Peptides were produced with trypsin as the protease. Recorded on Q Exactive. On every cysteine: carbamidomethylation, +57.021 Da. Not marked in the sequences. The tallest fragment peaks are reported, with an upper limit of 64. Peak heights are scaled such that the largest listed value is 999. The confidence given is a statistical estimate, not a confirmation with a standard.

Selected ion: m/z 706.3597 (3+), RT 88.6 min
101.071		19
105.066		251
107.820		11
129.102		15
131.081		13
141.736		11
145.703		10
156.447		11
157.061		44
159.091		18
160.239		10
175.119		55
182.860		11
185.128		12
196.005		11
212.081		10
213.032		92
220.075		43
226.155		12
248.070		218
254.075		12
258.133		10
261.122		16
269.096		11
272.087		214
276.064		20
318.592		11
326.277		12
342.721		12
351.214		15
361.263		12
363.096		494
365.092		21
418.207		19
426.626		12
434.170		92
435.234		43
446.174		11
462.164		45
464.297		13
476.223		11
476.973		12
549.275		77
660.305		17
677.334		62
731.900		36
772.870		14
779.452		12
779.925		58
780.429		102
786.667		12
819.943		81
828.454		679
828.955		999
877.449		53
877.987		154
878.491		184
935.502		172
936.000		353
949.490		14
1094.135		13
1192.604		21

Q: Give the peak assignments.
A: y1 +R = 175.12; y3 +PY = 435.23; y4 +N = 549.28; y5 +Q = 677.33; y7 +SL = 877.45; y10 +PFA = 1192.60; y13++ +PRL = 779.93; y14++ +P = 828.45; y15++ +V = 877.99; y16++ +D = 935.50; b2 +SC = 248.07; b3 +D = 363.10; b4 +V = 462.16; y3-NH3 = 418.21; y5-NH3 = 660.31; y14-NH3++ = 819.94; a2 = 220.08; a4 = 434.17; PY internal = 261.12; CD internal = 276.06; PPR internal = 351.21; PPRL internal = 464.30; imm. Q = 101.07; y13++ M+1 = 780.43; y14++ M+1 = 828.96; y15++ M+1 = 878.49; y16++ M+1 = 936.00

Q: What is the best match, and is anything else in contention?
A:
* SCDVPPRLPFASLQNPYR	very high

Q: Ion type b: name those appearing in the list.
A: b2, b3 and b4.

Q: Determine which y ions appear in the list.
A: y1, y3, y4, y5, y7, y10, y13, y14, y15 and y16.